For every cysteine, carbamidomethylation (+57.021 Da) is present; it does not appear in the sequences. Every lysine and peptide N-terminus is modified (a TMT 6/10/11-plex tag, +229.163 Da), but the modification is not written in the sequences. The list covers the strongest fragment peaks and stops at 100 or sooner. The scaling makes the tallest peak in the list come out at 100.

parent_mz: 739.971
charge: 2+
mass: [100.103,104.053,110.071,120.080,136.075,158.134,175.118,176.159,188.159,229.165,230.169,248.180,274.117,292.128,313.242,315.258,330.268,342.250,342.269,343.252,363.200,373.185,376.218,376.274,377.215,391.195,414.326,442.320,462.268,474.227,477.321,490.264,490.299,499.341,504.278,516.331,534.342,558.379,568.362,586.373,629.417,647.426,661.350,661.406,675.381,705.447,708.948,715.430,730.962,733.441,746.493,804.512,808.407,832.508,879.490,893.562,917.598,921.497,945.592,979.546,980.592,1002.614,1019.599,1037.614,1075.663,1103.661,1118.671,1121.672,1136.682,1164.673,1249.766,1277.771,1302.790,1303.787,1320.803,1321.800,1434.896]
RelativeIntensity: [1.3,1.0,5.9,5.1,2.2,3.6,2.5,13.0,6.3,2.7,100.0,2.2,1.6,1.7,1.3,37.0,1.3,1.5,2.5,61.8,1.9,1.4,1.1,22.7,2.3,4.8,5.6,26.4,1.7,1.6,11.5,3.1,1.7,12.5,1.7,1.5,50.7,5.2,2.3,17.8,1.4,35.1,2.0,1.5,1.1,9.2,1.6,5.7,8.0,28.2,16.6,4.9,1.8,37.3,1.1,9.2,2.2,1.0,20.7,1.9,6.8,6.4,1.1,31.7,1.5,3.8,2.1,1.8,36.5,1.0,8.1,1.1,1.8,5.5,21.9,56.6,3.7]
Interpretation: IVGSFVIGTK
Posterior probability: 0.99
Mods: only the fixed ones | Share of listed intensity explained: 78% | Bond coverage: 9 of 9 | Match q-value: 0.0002 | From protein: Uncharacterized protein (NEMVEDRAFT_v1g237598, A7SYK6) | Protein positions: 316-325 | Species: Nematostella vectensis | Observed mass: 1477.927 Da
Annotated peaks:
230.169: whole tag
343.252: b1
534.342: y3
832.508: b6
315.258: a1
1136.682: y9
647.426: y4
1037.614: y8
733.441: b5
442.320: b2
376.274: y1
945.592: b7
586.373: b4
746.493: y5
499.341: b3
477.321: y2
705.447: a5
893.562: y6
730.962: precursor-H2O++
980.592: y7
1002.614: b8
715.430: b5-H2O
414.326: a2
558.379: a4
120.080: imm. F
804.512: a6
391.195: internal-VGSF
1103.661: b9
568.362: b4-H2O
917.598: a7
1118.671: y9-H2O
292.128: internal-GSF
274.117: internal-GSF-H2O
1075.663: a9
516.331: y3-H2O
629.417: y4-H2O
1019.599: y8-H2O

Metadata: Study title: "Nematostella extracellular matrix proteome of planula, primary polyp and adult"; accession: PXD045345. The sample was prepared from Nematostella vectensis. The sample: material: decellularized mesoglea (extracellular matrix). The sample was digested using trypsin. Measured on Q Exactive.